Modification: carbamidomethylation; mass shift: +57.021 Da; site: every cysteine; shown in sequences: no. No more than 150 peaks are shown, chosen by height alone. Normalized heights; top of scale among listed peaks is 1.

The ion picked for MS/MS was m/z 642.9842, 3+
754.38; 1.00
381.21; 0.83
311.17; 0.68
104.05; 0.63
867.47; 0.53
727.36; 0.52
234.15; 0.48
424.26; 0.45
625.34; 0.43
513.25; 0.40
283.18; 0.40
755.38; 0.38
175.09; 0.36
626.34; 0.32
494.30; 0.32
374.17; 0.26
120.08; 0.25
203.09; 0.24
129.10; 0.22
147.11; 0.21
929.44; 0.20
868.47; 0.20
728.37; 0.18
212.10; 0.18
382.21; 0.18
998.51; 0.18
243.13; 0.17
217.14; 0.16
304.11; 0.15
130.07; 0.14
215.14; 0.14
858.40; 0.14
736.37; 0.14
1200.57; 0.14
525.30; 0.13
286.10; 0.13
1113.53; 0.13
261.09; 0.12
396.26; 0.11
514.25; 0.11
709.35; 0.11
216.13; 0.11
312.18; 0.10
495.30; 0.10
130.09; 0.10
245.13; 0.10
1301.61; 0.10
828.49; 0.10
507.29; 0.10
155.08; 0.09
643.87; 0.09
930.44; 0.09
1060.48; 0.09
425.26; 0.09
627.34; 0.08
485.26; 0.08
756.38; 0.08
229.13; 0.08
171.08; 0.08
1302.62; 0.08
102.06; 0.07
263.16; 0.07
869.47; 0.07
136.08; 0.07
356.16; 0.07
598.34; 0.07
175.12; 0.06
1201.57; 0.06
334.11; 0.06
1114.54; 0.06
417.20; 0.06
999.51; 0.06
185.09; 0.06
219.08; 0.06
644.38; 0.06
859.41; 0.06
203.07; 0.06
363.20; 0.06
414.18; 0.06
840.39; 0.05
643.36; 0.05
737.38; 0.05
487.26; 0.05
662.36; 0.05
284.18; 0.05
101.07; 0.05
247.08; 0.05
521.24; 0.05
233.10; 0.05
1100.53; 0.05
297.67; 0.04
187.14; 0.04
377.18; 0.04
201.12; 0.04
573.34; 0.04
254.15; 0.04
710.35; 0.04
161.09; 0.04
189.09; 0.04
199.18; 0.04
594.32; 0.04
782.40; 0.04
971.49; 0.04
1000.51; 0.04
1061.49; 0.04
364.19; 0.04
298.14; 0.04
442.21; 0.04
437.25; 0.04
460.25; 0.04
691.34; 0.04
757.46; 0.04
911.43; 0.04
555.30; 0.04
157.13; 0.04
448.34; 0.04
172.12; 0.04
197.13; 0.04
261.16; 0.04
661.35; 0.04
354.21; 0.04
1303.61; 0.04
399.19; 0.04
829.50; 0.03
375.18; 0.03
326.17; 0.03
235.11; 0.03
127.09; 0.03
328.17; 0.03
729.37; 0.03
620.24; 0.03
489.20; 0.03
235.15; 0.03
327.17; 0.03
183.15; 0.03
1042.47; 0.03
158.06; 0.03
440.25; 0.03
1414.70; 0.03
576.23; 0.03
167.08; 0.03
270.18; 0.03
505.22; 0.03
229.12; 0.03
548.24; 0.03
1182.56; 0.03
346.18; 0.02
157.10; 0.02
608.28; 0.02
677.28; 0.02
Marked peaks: E immonium = 102.06; M immonium = 104.05; F immonium = 120.08; internal PG-CO = 127.09; y1-H2O+ = 129.10; y1-NH3+ = 130.09; y1+ = 147.11; internal PG = 155.08; internal GV = 157.10; internal TS-CO = 161.09; internal TS-H2O = 171.08; a2+ = 175.09; internal IT-CO = 187.14; internal TS = 189.09; internal IT-H2O = 197.13; internal SD = 203.07; b2+ = 203.09; internal PGG = 212.10; internal IT = 215.14; y2-H2O+ = 216.13; internal MI-CO = 217.14; internal DM-CO = 219.08; internal EM-CO = 233.10; y2+ = 234.15; internal FS = 235.11; y2+ isotope = 235.15; internal IE = 243.13; internal MI = 245.13; internal DM = 247.08; internal EM = 261.09; internal IF = 261.16; internal GVI = 270.18; internal TSD-H2O = 286.10; internal TSD = 304.11; internal PGGV = 311.17; internal PGGV isotope = 312.18; internal SDM = 334.11; internal MIE-H2O = 356.16; y3-H2O+ = 363.20; internal MIE = 374.17; internal MIE isotope = 375.18; y3+ = 381.21; y3+ isotope = 382.21; b5+ = 414.18; internal ITSD = 417.20; internal PGGVI = 424.26; internal PGGVI isotope = 425.26; a6+ = 485.26; internal IEMI = 487.26; internal DMIE = 489.20; y4+ = 494.30; y4+ isotope = 495.30; internal MIEM = 505.22; b6+ = 513.25; b6+ isotope = 514.25; internal EMIF = 521.24; internal PGGVIT = 525.30; y5+ = 625.34; y5+ isotope = 626.34; y5+ 2nd isotope = 627.34; y6-H2O+ = 736.37; y6-H2O+ isotope = 737.38; y6+ = 754.38; y6+ isotope = 755.38; y6+ 2nd isotope = 756.38; y7+ = 867.47; y7+ isotope = 868.47; y7+ 2nd isotope = 869.47; b10-H2O+ = 911.43; b10+ = 929.44; b10+ isotope = 930.44; y8+ = 998.51; y8+ isotope = 999.51; y8+ 2nd isotope = 1000.51; b11-H2O+ = 1042.47; b11+ = 1060.48; b11+ isotope = 1061.49; y9+ = 1113.53; y9+ isotope = 1114.54; y10-H2O+ = 1182.56; y10+ = 1200.57; y10+ isotope = 1201.57; y11+ = 1301.61; y11+ isotope = 1302.62; y11+ 2nd isotope = 1303.61; y12+ = 1414.70
Proposed sequence: MAPGGVITSDMIEMIFSK
Certainty: 99%
Calculated mass: 1925.9301 Da
Precursor error: +0.4 ppm
Matched intensity: 77%
Taxon: Homo sapiens

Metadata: Sample: Homo sapiens. Recorded for this sample: material: bladder tissue; method: LC-MS/MS, Q Exactive HF. Peptide fragmentation: HCD.